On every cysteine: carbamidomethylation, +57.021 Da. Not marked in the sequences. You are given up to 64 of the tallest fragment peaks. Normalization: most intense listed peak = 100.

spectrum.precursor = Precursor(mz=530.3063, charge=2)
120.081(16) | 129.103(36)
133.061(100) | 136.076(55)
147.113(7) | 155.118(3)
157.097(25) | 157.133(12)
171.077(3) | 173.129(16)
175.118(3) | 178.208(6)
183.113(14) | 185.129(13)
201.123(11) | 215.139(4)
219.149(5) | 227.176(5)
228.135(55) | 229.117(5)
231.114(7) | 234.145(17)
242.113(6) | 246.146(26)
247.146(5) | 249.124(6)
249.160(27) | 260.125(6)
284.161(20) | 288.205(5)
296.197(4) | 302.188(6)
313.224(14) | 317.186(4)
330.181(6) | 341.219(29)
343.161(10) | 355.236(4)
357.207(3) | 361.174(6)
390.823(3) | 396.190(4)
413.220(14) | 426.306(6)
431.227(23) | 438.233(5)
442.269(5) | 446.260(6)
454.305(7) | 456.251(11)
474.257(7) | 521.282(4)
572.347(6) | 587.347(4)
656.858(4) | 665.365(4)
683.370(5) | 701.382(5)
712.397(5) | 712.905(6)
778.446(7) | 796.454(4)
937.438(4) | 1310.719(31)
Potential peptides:
1. GVALLTSTALN (99%)
PTMs: none | Chemical formula: C46H82N12O16 | Monoisotopic mass: 1058.5972 Da | Precursor error: +0.8 ppm | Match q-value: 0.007 | Measured neutral mass: 1058.598 Da | Order not shown by the fragments: G1-V2, T6-T8
Matched peaks: 133.061 [y1], 228.135 [b3], 129.103 [a2], 341.219 [b4], 246.146 [y2], 157.097 [b2], 313.224 [a4], 454.305 [b5], 242.113 [int STA-H2O], 260.125 [int STA], 361.174 [int TSTA], 426.306 [a5], 229.117 [y2-NH3], 701.382 [y7-H2O], 796.454 [b9-H2O], 317.186 [y3]

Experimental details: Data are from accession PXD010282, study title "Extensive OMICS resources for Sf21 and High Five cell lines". Organisms in this study: Spodoptera frugiperda and Trichoplusia ni. Conditions of this sample: strain: High Five; material: cells; extract: tryptic peptides, high pH reversed-phase prefractionated; method: MaxQuant Andromeda peak list, HCD FTMS. Digest: trypsin. Fragment m/z values are singly charged equivalents where a charge could be assigned, and as recorded otherwise.